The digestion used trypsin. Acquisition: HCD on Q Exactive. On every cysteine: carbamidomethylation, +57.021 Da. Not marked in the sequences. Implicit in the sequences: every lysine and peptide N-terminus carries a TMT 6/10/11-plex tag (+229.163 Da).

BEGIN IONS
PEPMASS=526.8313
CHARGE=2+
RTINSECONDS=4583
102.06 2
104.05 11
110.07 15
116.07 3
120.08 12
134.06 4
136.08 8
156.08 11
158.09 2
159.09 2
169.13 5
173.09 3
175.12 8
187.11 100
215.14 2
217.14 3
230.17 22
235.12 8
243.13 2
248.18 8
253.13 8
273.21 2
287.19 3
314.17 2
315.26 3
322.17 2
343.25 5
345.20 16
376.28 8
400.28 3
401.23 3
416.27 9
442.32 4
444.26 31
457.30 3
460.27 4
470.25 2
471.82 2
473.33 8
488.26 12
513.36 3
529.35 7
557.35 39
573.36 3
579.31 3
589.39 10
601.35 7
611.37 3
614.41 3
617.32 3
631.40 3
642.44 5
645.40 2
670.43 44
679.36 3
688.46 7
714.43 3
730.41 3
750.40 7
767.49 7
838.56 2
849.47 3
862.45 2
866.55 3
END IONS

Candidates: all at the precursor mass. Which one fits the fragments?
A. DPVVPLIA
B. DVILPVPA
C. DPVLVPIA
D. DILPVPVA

DVILPVPA, listed as B. Compare the matched b and y ions: 1 for A, 7 for B, 1 for C and 2 for D.

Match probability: 0.95
Marked peaks:
mz,ion
187.11,y2
230.17,whole tag
345.20,b1
416.27,a2
444.26,b2
529.35,a3
557.35,b3
642.44,a4
670.43,b4
767.49,b5
838.56,a6
866.55,b6